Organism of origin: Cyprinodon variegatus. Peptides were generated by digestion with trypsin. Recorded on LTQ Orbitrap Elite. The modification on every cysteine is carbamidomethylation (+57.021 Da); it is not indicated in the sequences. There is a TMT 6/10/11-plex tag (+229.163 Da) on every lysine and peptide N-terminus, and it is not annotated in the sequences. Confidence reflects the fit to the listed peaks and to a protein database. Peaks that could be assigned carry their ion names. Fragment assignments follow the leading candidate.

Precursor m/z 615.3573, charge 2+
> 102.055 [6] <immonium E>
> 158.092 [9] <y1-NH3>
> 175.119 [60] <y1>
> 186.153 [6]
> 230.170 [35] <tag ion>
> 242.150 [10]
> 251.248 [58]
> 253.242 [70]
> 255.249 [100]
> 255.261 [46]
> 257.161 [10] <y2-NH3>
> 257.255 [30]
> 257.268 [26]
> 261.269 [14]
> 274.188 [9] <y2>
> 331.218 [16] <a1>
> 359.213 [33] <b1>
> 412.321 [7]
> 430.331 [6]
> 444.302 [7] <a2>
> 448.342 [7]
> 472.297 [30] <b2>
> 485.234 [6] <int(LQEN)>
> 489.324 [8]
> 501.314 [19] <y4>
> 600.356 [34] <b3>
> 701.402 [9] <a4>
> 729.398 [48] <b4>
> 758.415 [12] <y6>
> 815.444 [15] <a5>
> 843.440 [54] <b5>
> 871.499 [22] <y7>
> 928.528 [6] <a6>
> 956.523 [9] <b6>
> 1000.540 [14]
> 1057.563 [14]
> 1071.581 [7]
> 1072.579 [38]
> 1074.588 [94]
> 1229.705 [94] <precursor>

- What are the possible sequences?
  ELQENLVR
Match confidence: 99%

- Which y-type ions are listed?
  y1, y2, y4, y6 and y7.

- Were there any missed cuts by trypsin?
  It has none.

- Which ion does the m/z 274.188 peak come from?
  It is y2 at m/z 274.188: the last 2 residues (VR), charge 1+.